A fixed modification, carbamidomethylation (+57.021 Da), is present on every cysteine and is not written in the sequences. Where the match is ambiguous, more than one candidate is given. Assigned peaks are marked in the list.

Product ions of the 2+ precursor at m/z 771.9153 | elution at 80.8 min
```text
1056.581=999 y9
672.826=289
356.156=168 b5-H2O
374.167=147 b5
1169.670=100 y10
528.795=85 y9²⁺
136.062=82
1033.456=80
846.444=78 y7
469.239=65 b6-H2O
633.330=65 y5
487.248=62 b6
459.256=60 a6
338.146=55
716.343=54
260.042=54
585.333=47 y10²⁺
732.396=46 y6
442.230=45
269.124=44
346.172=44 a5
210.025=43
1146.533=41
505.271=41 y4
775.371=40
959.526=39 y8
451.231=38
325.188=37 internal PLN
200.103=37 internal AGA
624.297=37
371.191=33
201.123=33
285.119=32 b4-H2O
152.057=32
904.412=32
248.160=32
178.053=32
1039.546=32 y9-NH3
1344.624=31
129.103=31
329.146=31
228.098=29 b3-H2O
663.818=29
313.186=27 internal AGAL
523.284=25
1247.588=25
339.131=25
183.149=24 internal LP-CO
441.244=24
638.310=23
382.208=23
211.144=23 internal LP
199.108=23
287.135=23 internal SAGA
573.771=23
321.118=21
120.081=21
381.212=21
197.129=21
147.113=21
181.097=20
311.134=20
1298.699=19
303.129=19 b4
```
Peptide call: SSAGALPLNVQTQTR (99%)
Elemental formula: C64H111N21O23 | Calculated monoisotopic mass: 1541.8162 Da | Error: -0.1 ppm | Intensity explained: 60% | Bond coverage: 8 of 14 | Residues the ladder does not order: S1-G4, T12-R15
Another precursor seems to contribute: LSPTIEEHDFQTK [z=2] - y1 at 147.11 | b2 at 201.12 | y2 at 248.16 | y4 at 523.28 | y5 at 638.31 | y6 at 775.37 | y7 at 904.41 | y8 at 1033.46 | y10 at 1247.59

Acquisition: Organism(s): Staphylococcus aureus. Recorded for this sample: material: cytoplasmic proteins; method: label-free nanoLC-MS/MS. Proteins were cut into peptides with trypsin.